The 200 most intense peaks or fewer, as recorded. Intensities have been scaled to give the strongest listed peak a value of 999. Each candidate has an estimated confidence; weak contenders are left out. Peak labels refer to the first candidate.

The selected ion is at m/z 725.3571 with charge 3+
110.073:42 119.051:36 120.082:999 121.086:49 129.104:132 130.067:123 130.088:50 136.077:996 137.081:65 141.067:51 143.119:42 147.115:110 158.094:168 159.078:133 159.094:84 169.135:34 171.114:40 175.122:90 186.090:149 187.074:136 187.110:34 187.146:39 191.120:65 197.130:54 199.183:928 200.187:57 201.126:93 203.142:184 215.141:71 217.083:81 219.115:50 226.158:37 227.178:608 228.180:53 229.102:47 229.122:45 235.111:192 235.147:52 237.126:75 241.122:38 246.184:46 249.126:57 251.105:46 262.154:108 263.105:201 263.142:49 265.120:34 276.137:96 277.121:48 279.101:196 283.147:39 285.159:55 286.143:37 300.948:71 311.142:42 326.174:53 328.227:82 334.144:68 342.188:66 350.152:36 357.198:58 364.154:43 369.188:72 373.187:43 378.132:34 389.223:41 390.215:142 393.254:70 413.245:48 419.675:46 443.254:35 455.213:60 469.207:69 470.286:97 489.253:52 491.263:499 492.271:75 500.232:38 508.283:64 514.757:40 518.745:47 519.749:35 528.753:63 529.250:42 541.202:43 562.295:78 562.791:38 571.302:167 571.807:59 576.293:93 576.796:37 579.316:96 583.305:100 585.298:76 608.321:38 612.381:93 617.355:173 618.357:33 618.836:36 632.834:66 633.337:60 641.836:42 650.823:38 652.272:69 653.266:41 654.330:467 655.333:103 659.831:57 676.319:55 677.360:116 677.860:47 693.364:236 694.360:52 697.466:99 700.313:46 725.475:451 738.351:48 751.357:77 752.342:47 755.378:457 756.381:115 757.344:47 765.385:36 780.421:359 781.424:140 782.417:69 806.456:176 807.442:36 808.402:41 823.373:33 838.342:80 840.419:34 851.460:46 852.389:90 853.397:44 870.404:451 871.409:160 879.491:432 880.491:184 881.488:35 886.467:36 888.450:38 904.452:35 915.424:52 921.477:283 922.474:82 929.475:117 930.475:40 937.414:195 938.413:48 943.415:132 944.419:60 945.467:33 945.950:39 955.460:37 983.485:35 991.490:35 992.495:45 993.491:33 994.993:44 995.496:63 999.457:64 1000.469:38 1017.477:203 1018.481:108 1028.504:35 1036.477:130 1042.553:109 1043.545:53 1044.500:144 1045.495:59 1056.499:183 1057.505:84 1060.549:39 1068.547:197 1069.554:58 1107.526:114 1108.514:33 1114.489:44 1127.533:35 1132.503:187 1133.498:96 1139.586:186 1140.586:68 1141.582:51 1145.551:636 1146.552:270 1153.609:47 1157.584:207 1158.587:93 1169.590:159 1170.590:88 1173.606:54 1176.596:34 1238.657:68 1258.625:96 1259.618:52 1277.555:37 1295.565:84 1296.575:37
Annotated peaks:
175.12 → y(1)
262.15 → y(2)
390.22 → y(3)
491.26 → y(4)
654.33 → y(5)
755.38 → y(6)
870.40 → y(7)
1017.48 → y(8)
1132.50 → y(9)
1295.57 → y(10)
226.16 → b(2)
357.20 → b(3)
470.29 → b(4)
617.36 → b(5)
780.42 → b(6)
879.49 → b(7)
1042.55 → b(8)
1157.58 → b(9)
158.09 → y(1)-NH3
373.19 → y(3)-NH3
738.35 → y(6)-NH3
369.19 → y(6)-H2O(2+)
852.39 → y(7)-H2O
999.46 → y(8)-H2O
500.23 → y(8)-H2O(2+)
1114.49 → y(9)-H2O
1277.56 → y(10)-H2O
217.08 → int. DT
229.10 → int. PM
235.11 → int. DF-CO
235.15 → int. YV-CO
237.13 → int. TY-CO
251.11 → int. YD-CO
263.11 → int. DF
263.14 → int. YV
265.12 → int. TY
279.10 → int. YD
283.15 → int. FY-CO
311.14 → int. FY
342.19 → int. PMI
364.15 → int. FDT
378.13 → int. DFD
541.20 → int. YDFD
120.08 → imm(F)
136.08 → imm(Y)
121.09 → imm(F) iso1
137.08 → imm(Y) iso1
492.27 → y(4) iso1
618.36 → b(5) iso1
655.33 → y(5) iso1
756.38 → y(6) iso1
781.42 → b(6) iso1
853.40 → y(7)-H2O iso1
871.41 → y(7) iso1
880.49 → b(7) iso1
881.49 → b(7) iso2
1000.47 → y(8)-H2O iso1
1018.48 → y(8) iso1
1133.50 → y(9) iso1
1158.59 → b(9) iso1
1296.58 → y(10) iso1
Suggested sequence: KPMIFYVYDFDTYTQSR (confident, 99%)
PTMs: none | Chemical formula: C102H144N22O29S | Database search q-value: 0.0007 | Neutral mass: 2173.049 Da

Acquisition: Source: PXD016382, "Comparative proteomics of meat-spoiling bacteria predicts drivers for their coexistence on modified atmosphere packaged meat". Proteolysis: trypsin. Precursors were fragmented using HCD; instrument: Q Exactive HF-X.